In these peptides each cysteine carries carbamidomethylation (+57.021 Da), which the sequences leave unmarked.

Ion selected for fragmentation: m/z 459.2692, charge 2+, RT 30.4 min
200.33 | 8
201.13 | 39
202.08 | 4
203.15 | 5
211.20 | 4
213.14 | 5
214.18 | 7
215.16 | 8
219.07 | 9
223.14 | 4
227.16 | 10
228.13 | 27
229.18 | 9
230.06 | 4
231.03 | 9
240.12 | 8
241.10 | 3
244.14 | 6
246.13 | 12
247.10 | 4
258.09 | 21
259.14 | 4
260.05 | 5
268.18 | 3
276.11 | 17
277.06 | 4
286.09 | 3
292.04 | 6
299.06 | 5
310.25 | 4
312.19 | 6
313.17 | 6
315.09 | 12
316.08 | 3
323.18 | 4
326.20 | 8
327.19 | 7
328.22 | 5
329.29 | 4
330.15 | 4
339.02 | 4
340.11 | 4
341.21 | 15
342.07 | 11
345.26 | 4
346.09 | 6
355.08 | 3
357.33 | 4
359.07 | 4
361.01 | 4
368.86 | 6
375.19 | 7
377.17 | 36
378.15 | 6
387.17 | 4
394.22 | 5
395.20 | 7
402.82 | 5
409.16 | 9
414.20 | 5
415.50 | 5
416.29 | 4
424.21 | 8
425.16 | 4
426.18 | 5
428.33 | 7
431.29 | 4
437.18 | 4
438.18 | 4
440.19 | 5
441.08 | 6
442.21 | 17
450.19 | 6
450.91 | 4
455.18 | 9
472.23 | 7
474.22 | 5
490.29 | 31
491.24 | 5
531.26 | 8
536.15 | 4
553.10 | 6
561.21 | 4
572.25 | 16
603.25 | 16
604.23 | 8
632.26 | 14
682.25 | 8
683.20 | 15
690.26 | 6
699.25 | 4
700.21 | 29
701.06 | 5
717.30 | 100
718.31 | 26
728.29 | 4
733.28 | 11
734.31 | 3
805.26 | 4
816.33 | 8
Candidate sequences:
#1 TVNILTEK (near certain)
Modifications: none
Theoretical neutral mass: 916.5229 Da
Matched intensity: 36%
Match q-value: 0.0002
Source protein: HTH-type transcriptional regulator GanR (ganR, O07008)
Location: 160-167
Observed mass: 916.524 Da
Matched peaks:
y6	717.30
b2	201.13
y3	377.17
y4	490.29
y6 iso1	718.31
y2-H2O	258.09
y2	276.11
y5	603.25
b3	315.09
y5 iso1	604.23
y4-H2O	472.23
y3 iso1	378.15
y4 iso1	491.24

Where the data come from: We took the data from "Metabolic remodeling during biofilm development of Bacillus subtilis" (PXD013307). The sample derives from Bacillus subtilis subsp. subtilis NCIB 3610 = ATCC 6051 = DSM 10. Sample conditions: strain: NCIB 3610; material: pellicle biofilm cells; time: 32 h. Cleavage enzyme: trypsin. The method of fragmentation was HCD. Fragment masses are of low resolution, good to about 0.5 m/z.